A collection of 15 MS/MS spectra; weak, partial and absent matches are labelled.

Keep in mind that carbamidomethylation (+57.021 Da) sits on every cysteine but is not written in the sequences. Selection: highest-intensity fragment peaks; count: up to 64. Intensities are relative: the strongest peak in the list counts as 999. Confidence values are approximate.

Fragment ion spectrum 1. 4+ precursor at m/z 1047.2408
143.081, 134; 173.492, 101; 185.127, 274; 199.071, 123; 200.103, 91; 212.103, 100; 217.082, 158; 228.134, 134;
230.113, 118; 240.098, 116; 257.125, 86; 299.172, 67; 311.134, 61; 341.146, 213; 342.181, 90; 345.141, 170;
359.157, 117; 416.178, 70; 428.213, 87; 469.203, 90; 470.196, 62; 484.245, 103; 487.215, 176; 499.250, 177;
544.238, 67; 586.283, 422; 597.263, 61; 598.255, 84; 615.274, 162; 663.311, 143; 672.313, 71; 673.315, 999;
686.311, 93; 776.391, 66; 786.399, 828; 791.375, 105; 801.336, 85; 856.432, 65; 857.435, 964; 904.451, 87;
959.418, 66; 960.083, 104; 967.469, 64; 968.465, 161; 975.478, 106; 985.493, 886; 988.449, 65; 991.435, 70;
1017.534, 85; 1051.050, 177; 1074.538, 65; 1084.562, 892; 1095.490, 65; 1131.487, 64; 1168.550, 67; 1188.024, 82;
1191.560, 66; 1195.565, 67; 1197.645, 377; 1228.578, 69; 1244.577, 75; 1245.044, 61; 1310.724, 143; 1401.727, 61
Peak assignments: {"185.127": "y1", "428.213": "y3", "499.250": "y4", "586.283": "y5", "673.315": "y6", "786.399": "y7", "857.435": "y8", "985.493": "y9", "1084.562": "y10", "1197.645": "y11", "1310.724": "y12", "1051.050": "y19(2+)", "143.081": "b2", "230.113": "b3", "359.157": "b4", "487.215": "b5", "615.274": "b6", "686.311": "b7", "801.336": "b8", "959.418": "b27(3+)", "968.465": "y9-NH3", "484.245": "y9-H2O(2+)", "212.103": "b3-H2O", "341.146": "b4-H2O", "469.203": "b5-H2O", "597.263": "b6-H2O", "1131.487": "b22-H2O(2+)", "199.071": "int SE-H2O", "200.103": "int QA", "217.082": "int SE", "228.134": "int VQ", "257.125": "int QQ", "299.172": "int VQA", "342.181": "int PPF", "345.141": "int SEQ", "416.178": "int ASEQ", "663.311": "int PPFSYA"}
Assignment: AASEQQADTSGGDS(+79.97)PK(+8.01)DESK(+8.01)PPFSYAQLIVQAISSAQDR(+10.01) (65%); alternatively AASEQQADTS(+79.97)GGDSPK(+8.01)DESK(+8.01)PPFSYAQLIVQAISSAQDR(+10.01) (15%); alternatively AASEQQADTSGGDSPK(+8.01)DES(+79.97)K(+8.01)PPFSYAQLIVQAISSAQDR(+10.01) (10%)
Observed mass: 4184.934 Da

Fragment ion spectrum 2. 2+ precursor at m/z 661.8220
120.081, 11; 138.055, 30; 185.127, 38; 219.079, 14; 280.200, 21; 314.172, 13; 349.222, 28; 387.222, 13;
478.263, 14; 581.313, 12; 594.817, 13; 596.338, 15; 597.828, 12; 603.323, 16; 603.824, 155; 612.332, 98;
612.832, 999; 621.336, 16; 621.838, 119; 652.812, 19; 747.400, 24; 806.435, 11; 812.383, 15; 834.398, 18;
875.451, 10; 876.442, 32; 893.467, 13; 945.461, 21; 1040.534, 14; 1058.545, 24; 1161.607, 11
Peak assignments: {"185.127": "y1", "747.400": "y6", "876.442": "y7", "280.200": "b2", "945.461": "y8-H3PO4", "1058.545": "y9-H3PO4", "349.222": "b3-H3PO4", "478.263": "b4-H3PO4", "806.435": "b7-H3PO4", "893.467": "b8-H3PO4", "1040.534": "b9-H3PO4", "612.832": "parent-H3PO4(2+)", "652.812": "parent-H2O(2+)", "120.081": "imm F"}
Assignment: R(+10.01)LS(+79.97)ESQLSFR(+10.01) (99%)
Modifications: a heavy SILAC label on R1, phosphorylation on S3 and a heavy SILAC label on R10 | Calculated monoisotopic mass: 1321.6295 Da | Precursor mass error: -0.0 ppm | Cleavages seen: 4 of 9 | Observed mass: 1321.629 Da | Residues the ladder does not order: R1-L2, S5-F9

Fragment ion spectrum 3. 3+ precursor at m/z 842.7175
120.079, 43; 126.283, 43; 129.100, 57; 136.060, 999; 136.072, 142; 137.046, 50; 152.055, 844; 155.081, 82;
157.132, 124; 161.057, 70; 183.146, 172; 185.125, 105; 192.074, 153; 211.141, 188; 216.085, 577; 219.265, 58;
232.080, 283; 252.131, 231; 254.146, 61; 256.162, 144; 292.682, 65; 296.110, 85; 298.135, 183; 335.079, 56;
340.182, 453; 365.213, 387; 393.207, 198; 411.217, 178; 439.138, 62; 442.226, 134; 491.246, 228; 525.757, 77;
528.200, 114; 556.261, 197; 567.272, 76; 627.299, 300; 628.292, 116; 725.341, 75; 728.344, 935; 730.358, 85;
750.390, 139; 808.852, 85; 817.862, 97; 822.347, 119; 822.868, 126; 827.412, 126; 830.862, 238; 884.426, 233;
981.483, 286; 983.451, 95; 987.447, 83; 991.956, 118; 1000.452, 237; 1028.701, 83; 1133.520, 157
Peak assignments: {"185.125": "y1", "256.162": "y2", "442.226": "y4", "556.261": "y5", "627.299": "y6", "728.344": "y7", "827.412": "y8", "884.426": "y9", "981.483": "y10", "491.246": "y10(2+)", "298.135": "b3", "411.217": "b4", "750.390": "b7", "525.757": "y11-H3PO4(2+)", "393.207": "b4-H2O", "254.146": "int PGV", "340.182": "int PLE", "528.200": "int PDSGGN", "628.292": "y6 13C"}
Assignment: EPALPLEPDSGGNTS(+79.97)PGVTANGEAR(+10.01) (85%); alternatively EPALPLEPDS(+79.97)GGNTSPGVTANGEAR(+10.01) (5%)
Modifications: phosphorylation on S15 and a heavy SILAC label on R25 | Calculated monoisotopic mass: 2525.1311 Da | Precursor mass error: -0.2 ppm | Cleavages seen: 12 of 24 | Observed mass: 2525.131 Da | Residues the ladder does not order: E1-A3, P5-E7, P8-S15, G22-E23

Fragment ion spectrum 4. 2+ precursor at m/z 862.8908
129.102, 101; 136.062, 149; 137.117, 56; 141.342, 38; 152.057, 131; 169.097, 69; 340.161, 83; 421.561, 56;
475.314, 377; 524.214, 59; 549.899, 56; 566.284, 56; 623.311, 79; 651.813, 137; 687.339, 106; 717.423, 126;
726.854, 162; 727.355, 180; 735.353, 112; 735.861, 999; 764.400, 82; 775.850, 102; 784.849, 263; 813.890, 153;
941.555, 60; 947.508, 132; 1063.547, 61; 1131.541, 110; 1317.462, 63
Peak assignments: {"475.314": "y4", "717.423": "y7", "947.508": "y9", "784.849": "y15(2+)", "137.117": "y1-H2O", "1131.541": "y11-H3PO4", "566.284": "y11-H3PO4(2+)", "623.311": "y12-H3PO4(2+)", "651.813": "y13-H3PO4(2+)", "687.339": "y14-H3PO4(2+)", "735.861": "y15-H3PO4(2+)", "775.850": "y15-H2O(2+)", "129.102": "a2", "813.890": "parent-H3PO4(2+)", "169.097": "int PA", "340.161": "int PAGN"}
Assignment: GVPAGNS(+79.97)DTEGGQPGR(+10.01)K(+8.01) (99%)
Modifications: phosphorylation on S7, a heavy SILAC label on R16 and a heavy SILAC label on K17 | Calculated monoisotopic mass: 1723.7646 Da | Precursor mass error: +1.4 ppm | Cleavages seen: 4 of 16 | Observed mass: 1723.767 Da | Residues the ladder does not order: G1-V2, P3-D8, T9-E10, G11-Q13, P14-K17

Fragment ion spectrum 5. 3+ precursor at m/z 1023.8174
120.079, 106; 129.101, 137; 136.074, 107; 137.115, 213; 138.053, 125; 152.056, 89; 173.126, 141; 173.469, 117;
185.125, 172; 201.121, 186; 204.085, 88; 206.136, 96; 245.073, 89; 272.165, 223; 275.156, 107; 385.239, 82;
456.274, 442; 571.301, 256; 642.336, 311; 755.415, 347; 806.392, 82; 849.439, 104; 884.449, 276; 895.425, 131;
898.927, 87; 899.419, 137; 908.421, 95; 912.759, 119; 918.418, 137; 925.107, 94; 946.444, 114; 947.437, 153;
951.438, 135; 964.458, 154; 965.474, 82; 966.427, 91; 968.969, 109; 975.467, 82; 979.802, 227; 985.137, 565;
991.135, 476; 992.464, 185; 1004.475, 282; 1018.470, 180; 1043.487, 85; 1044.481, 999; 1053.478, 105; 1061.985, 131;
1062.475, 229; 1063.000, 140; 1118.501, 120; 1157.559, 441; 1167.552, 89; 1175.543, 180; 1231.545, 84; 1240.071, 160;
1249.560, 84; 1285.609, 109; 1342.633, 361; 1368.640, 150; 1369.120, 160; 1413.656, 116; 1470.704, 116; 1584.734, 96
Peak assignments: {"185.125": "y1", "272.165": "y2", "385.239": "y3", "456.274": "y4", "571.301": "y5", "642.336": "y6", "755.415": "y7", "884.449": "y8", "1044.481": "y9", "1157.559": "y10", "1285.609": "y11", "1342.633": "y12", "1413.656": "y13", "1470.704": "y14", "1584.734": "y15", "968.969": "y18(2+)", "1004.475": "y19(2+)", "1061.985": "y20(2+)", "1118.501": "y21(2+)", "1175.543": "y22(2+)", "1240.071": "y23(2+)", "201.121": "b2", "947.437": "b8", "1062.475": "b9", "1053.478": "y20-NH3(2+)", "1231.545": "y23-NH3(2+)", "849.439": "b8-H3PO4", "964.458": "b9-H3PO4", "173.126": "a2", "991.135": "parent-H3PO4(3+)", "965.474": "b9-H3PO4 13C"}
Assignment: LSS(+79.97)SK(+8.01)ENLDASK(+8.01)ENGAGQICELADALSR(+10.01) (55%); alternatively LSSS(+79.97)K(+8.01)ENLDASK(+8.01)ENGAGQICELADALSR(+10.01) (35%); alternatively LS(+79.97)SSK(+8.01)ENLDASK(+8.01)ENGAGQICELADALSR(+10.01) (10%)
Observed mass: 3068.430 Da

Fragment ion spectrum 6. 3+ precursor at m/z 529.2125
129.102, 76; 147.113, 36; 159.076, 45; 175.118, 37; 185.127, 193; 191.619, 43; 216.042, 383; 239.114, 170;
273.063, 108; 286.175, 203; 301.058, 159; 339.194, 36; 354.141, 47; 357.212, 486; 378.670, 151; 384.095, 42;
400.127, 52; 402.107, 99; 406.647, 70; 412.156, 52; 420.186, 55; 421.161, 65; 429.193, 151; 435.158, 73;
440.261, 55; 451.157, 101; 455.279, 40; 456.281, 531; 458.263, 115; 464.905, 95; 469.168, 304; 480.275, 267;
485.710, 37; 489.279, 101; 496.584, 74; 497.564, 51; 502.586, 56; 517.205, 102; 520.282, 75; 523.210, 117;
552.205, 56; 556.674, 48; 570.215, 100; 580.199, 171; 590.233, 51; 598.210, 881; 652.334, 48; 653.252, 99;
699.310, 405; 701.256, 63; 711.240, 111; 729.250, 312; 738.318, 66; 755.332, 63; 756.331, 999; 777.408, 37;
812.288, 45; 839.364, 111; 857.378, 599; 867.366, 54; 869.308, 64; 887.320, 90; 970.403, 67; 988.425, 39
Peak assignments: {"185.127": "y1", "286.175": "y2", "357.212": "y3", "456.281": "y4", "699.310": "y5", "756.331": "y6", "378.670": "y6(2+)", "857.378": "y7", "429.193": "y7(2+)", "988.425": "y8", "239.114": "b2", "354.141": "b3", "469.168": "b4", "598.210": "b5", "729.250": "b6", "887.320": "b8", "701.256": "b12(2+)", "738.318": "y6-H2O", "839.364": "y7-H2O", "420.186": "y7-H2O(2+)", "970.403": "y8-H2O", "485.710": "y8-H2O(2+)", "451.157": "b4-H2O", "580.199": "b5-H2O", "711.240": "b6-H2O", "812.288": "b7-H2O", "406.647": "b7-H2O(2+)", "869.308": "b8-H2O", "435.158": "b8-H2O(2+)", "556.674": "b9-H2O(2+)", "570.215": "a5", "523.210": "parent-H2O(3+)", "159.076": "int TG", "273.063": "int GY(+79.97)-CO", "301.058": "int GY(+79.97)", "384.095": "int TGY(+79.97)-H2O", "400.127": "int GY(+79.97)V", "402.107": "int TGY(+79.97)", "216.042": "imm Y(ph)"}
Assignment: HTDDEMTGY(+79.97)VATR(+10.01) (99%)
Modifications: phosphorylation on Y9 and a heavy SILAC label on R13 | Calculated monoisotopic mass: 1584.6155 Da | Precursor mass error: +0.1 ppm | Cleavages seen: 11 of 12 | Observed mass: 1584.616 Da | Residues the ladder does not order: H1-T2

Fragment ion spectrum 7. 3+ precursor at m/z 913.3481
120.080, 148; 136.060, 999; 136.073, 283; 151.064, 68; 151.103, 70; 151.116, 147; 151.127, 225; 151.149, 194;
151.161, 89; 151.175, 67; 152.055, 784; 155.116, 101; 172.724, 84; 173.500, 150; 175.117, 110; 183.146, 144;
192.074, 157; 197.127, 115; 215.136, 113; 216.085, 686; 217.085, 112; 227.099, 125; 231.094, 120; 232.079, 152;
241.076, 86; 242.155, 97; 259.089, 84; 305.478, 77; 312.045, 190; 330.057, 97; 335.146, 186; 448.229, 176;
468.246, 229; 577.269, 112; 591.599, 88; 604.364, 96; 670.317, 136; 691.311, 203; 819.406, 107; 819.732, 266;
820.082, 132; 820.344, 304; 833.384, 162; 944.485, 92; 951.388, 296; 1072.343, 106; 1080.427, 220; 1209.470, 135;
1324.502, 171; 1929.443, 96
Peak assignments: none
Assignment: not identified
Observed mass: 2737.022 Da

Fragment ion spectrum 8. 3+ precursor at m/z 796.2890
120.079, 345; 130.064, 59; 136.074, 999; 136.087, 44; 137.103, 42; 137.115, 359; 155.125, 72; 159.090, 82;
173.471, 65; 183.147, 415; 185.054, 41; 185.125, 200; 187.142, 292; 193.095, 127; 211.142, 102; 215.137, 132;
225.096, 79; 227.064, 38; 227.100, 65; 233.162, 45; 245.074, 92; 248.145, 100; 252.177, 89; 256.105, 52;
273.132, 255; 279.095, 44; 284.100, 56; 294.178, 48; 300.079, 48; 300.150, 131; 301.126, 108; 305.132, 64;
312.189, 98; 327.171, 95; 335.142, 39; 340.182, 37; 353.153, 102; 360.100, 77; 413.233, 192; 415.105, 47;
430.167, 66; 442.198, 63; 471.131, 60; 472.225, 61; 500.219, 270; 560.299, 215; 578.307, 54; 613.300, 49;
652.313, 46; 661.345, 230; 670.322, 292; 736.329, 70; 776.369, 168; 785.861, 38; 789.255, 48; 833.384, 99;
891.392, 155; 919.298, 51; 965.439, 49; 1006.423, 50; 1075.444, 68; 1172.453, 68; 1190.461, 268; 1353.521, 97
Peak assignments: {"185.125": "y1", "300.150": "y2", "413.233": "y3", "560.299": "y4", "661.345": "y5", "776.369": "y6", "891.392": "y7", "1006.423": "y8", "301.126": "b2", "430.167": "b3", "789.255": "b6", "1075.444": "y9-H3PO4", "1190.461": "y10-H3PO4", "1353.521": "y11-H3PO4", "284.100": "b2-NH3", "919.298": "b7-NH3", "273.132": "a2", "227.064": "int ED-H2O", "245.074": "int ED", "279.095": "int YD", "360.100": "int DED", "120.079": "imm F", "136.074": "imm Y", "159.090": "imm W"}
Assignment: NWEDEDFYDS(+79.97)DDDTFLDR(+10.01) (99%)
Modifications: phosphorylation on S10 and a heavy SILAC label on R18 | Calculated monoisotopic mass: 2385.8462 Da | Precursor mass error: -0.4 ppm | Cleavages seen: 11 of 17 | Observed mass: 2385.845 Da | Residues the ladder does not order: N1-W2, D4-D6, F7-S10

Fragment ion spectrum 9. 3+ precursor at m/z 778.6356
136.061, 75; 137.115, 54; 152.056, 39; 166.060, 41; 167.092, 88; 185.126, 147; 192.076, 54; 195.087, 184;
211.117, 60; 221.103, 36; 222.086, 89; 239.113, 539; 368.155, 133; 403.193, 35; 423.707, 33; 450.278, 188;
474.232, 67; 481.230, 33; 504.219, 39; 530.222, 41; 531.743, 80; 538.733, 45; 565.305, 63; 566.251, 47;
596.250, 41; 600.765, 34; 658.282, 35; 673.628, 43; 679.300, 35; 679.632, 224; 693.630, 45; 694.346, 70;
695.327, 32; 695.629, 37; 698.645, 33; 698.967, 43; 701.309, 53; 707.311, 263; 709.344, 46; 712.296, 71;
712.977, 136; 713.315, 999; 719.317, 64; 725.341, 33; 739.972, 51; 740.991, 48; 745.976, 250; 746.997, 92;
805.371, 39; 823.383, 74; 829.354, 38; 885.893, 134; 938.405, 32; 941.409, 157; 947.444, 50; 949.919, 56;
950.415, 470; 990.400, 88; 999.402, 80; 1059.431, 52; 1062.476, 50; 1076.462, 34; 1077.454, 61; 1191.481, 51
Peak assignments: {"185.126": "y1", "450.278": "y3", "565.305": "y4", "694.346": "y5", "823.383": "y6", "938.405": "y7", "239.113": "b2", "368.155": "b3", "481.230": "b4", "947.444": "b8", "474.232": "b8(2+)", "1062.476": "b9", "531.743": "b9(2+)", "805.371": "y6-H2O", "403.193": "y6-H2O(2+)", "504.219": "y8-H3PO4(2+)", "999.402": "y16-H3PO4(2+)", "221.103": "b2-H2O", "566.251": "b10-H3PO4(2+)", "211.117": "a2", "745.976": "parent-H3PO4(3+)"}
Assignment: THELR(+10.01)QGDDS(+79.97)S(+79.97)DEEDK(+8.01)ER(+10.01) (99%)
Modifications: a heavy SILAC label on R5, phosphorylation on S10, phosphorylation on S11, a heavy SILAC label on K16 and a heavy SILAC label on R18 | Calculated monoisotopic mass: 2332.8840 Da | Precursor mass error: +0.4 ppm | Cleavages seen: 11 of 17 | Observed mass: 2332.885 Da | Residues the ladder does not order: T1-H2, R5-D8, K16-E17

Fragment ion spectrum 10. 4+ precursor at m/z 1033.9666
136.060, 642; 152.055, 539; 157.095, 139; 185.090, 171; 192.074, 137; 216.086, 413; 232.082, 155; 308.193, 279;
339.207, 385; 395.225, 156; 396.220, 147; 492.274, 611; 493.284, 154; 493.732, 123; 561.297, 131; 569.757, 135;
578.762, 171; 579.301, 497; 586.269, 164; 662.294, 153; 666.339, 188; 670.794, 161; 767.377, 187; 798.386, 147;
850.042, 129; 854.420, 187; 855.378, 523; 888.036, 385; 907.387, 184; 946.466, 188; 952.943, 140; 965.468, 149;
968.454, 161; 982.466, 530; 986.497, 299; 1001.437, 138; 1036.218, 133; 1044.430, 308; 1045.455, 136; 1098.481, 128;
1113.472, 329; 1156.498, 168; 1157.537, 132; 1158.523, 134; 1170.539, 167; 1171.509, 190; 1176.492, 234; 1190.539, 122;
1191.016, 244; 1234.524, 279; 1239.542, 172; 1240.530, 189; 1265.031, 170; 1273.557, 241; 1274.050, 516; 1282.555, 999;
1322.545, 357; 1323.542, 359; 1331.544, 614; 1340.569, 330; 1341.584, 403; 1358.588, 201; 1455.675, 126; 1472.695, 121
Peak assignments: none
Assignment: no reliable match
Observed mass: 4131.837 Da

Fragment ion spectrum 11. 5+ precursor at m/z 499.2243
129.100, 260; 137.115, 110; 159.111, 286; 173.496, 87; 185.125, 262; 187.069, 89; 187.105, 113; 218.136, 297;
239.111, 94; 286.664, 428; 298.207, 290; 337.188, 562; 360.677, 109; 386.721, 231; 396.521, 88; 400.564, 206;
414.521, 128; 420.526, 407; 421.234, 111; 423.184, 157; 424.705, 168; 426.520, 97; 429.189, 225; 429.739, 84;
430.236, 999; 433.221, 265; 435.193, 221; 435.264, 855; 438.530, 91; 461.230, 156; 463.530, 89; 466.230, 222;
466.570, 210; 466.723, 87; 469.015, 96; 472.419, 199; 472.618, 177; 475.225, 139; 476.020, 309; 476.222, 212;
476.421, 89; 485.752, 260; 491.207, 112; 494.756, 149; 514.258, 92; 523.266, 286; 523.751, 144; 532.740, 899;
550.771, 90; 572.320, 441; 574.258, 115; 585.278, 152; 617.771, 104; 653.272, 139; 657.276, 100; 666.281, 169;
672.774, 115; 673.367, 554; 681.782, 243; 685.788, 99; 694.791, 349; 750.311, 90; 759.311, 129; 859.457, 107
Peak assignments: {"185.125": "y1", "298.207": "y2", "435.264": "y3", "218.136": "y3(2+)", "572.320": "y4", "286.664": "y4(2+)", "673.367": "y5", "337.188": "y5(2+)", "386.721": "y6(2+)", "859.457": "y7", "430.236": "y7(2+)", "494.756": "y8(2+)", "523.266": "y9(2+)", "360.677": "b5(2+)", "424.705": "b6(2+)", "475.225": "b7(2+)", "532.740": "b8(2+)", "421.234": "y7-H2O(2+)", "485.752": "y8-H2O(2+)", "514.258": "y9-H2O(2+)", "574.258": "b9-H3PO4(2+)", "617.771": "b10-H3PO4(2+)", "159.111": "int SV-CO", "187.069": "int GE", "187.105": "int SV", "239.111": "int TH"}
Assignment: ER(+10.01)R(+10.01)EEQTDT(+79.97)SDGESVTHHIR(+10.01) (45%); alternatively ER(+10.01)R(+10.01)EEQTDTS(+79.97)DGESVTHHIR(+10.01) (40%); alternatively ER(+10.01)R(+10.01)EEQT(+79.97)DTSDGESVTHHIR(+10.01) (10%)
Observed mass: 2491.085 Da

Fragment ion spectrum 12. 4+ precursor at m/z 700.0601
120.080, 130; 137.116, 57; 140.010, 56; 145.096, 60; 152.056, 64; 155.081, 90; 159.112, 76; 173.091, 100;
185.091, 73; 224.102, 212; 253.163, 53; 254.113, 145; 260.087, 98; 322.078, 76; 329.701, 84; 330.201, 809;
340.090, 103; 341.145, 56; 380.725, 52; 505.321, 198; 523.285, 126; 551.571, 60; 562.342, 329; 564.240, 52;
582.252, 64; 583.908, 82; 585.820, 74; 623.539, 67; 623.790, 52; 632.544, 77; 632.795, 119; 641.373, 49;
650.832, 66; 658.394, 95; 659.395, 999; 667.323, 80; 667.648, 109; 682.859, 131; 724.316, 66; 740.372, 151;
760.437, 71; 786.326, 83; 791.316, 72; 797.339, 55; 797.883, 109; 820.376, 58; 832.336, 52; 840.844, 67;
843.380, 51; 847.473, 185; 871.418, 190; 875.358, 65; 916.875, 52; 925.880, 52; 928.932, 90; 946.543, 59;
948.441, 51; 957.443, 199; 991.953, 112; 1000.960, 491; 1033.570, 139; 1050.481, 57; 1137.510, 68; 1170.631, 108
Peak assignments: {"505.321": "y4", "253.163": "y4(2+)", "562.342": "y5", "659.395": "y6", "330.201": "y6(2+)", "760.437": "y7", "380.725": "y7(2+)", "847.473": "y8", "946.543": "y9", "1033.570": "y10", "1170.631": "y11", "585.820": "y11(2+)", "682.859": "y13(2+)", "740.372": "y14(2+)", "797.883": "y15(2+)", "871.418": "y16(2+)", "928.932": "y17(2+)", "957.443": "y18(2+)", "1000.960": "y19(2+)", "667.648": "y19(3+)", "1050.481": "y20(2+)", "173.091": "b2", "340.090": "b3", "137.116": "y1-H2O", "948.441": "y18-H2O(2+)", "991.953": "y19-H2O(2+)", "155.081": "b2-H2O", "322.078": "b3-H2O", "843.380": "b10-H3PO4", "145.096": "a2", "185.091": "int PS", "260.087": "int SGD", "120.080": "imm F"}
Assignment: ATS(+79.97)PSSSVSGDFDDGHHSVSTPGPSR(+10.01)K(+8.01) (85%); alternatively ATSPS(+79.97)SSVSGDFDDGHHSVSTPGPSR(+10.01)K(+8.01) (5%)
Modifications: phosphorylation on S3, a heavy SILAC label on R26 and a heavy SILAC label on K27 | Calculated monoisotopic mass: 2796.2107 Da | Precursor mass error: +0.2 ppm | Cleavages seen: 18 of 26 | Observed mass: 2796.211 Da | Residues the ladder does not order: A1-T2, P4-S7, G15-H16, P24-K27

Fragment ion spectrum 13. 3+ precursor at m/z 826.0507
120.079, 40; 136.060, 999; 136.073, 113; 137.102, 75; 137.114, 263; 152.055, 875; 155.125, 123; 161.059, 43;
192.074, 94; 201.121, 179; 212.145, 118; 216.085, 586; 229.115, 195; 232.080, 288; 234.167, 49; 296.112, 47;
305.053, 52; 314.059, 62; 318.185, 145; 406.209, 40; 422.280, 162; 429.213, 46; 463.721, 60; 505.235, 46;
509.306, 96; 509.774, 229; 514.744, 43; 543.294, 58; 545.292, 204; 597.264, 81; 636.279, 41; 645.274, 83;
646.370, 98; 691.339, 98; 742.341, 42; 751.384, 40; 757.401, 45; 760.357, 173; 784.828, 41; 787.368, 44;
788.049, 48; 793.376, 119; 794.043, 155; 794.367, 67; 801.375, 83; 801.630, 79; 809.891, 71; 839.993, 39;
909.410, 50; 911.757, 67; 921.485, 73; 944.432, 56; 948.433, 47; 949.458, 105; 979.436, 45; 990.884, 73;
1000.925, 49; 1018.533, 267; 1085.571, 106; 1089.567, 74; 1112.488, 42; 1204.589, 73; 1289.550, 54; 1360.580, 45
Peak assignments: {"155.125": "y1", "212.145": "y2", "422.280": "y4", "509.306": "y5", "646.370": "y6", "921.485": "y8", "1018.533": "y9", "509.774": "y9(2+)", "1089.567": "y10", "545.292": "y10(2+)", "1204.589": "y11", "809.891": "y15(2+)", "234.167": "b2", "406.209": "b4", "691.339": "b7", "137.114": "y1-H2O", "757.401": "y7-NH3", "801.375": "y15-NH3(2+)", "760.357": "b8-H3PO4", "429.213": "b9-H3PO4(2+)", "944.432": "b10-H3PO4", "1289.550": "b13-H3PO4", "645.274": "b13-H3PO4(2+)", "1360.580": "b14-H3PO4", "1112.488": "b22-H3PO4(2+)", "793.376": "parent-H3PO4(3+)", "597.264": "int PFQHS", "120.079": "imm F"}
Assignment: K(+8.01)PGDGEVS(+79.97)PSTEDAPFQHSPLGK(+8.01) (98%)
Modifications: a heavy SILAC label on K1, phosphorylation on S8 and a heavy SILAC label on K23 | Calculated monoisotopic mass: 2475.1290 Da | Precursor mass error: +0.5 ppm | Cleavages seen: 13 of 22 | Observed mass: 2475.130 Da | Residues the ladder does not order: K1-P2, G3-D4, G5-V7, P9-E12, F16-Q17, P20-L21

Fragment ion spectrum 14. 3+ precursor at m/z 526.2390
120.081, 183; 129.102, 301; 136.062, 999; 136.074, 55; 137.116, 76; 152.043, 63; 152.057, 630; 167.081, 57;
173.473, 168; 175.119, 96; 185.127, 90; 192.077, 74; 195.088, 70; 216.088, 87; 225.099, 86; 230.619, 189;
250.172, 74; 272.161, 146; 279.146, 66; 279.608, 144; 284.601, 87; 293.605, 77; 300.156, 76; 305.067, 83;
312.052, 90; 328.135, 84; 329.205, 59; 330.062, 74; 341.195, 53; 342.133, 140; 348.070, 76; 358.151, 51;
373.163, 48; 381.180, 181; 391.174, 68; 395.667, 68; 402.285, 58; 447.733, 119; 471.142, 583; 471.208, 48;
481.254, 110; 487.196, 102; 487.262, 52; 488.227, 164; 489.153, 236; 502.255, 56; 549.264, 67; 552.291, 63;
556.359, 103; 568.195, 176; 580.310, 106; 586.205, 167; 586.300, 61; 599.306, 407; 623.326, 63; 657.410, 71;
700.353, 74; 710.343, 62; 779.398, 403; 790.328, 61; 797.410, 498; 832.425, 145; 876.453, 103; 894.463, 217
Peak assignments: {"185.127": "y1", "272.161": "y2", "502.255": "y4", "599.306": "y5", "300.156": "y5(2+)", "700.353": "y6", "797.410": "y7", "894.463": "y8", "447.733": "y8(2+)", "305.067": "b2", "489.153": "b4", "586.205": "b5", "293.605": "b5(2+)", "342.133": "b6(2+)", "876.453": "y8-H2O", "391.174": "b4-H3PO4", "471.142": "b4-H2O", "488.227": "b5-H3PO4", "568.195": "b5-H2O", "284.601": "b5-H2O(2+)"}
Assignment: HS(+79.97)PSPPPPTPTESR(+10.01) (85%); alternatively HSPS(+79.97)PPPPTPTESR(+10.01) (10%)
Modifications: phosphorylation on S2 and a heavy SILAC label on R14 | Calculated monoisotopic mass: 1575.6958 Da | Precursor mass error: -0.4 ppm | Cleavages seen: 10 of 13 | Observed mass: 1575.695 Da | Residues the ladder does not order: H1-S2, P3-S4, T11-E12

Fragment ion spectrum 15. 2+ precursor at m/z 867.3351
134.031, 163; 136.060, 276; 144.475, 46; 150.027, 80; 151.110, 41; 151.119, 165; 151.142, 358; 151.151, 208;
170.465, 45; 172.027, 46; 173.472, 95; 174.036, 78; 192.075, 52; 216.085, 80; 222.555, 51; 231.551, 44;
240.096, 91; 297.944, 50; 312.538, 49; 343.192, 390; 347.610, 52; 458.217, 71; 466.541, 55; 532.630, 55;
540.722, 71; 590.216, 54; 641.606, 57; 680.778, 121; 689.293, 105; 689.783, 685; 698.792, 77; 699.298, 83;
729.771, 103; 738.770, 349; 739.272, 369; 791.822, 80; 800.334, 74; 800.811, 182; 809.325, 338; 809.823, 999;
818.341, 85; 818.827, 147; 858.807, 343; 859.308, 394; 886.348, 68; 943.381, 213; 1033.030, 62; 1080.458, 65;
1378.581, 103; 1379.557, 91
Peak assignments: none
Assignment: no peptide assigned
Observed mass: 1732.656 Da

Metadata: Source species: Homo sapiens. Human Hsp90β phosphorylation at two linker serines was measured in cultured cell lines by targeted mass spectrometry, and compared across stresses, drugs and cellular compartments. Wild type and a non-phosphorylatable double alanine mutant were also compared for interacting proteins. For these measurements the instrument was Orbitrap Fusion.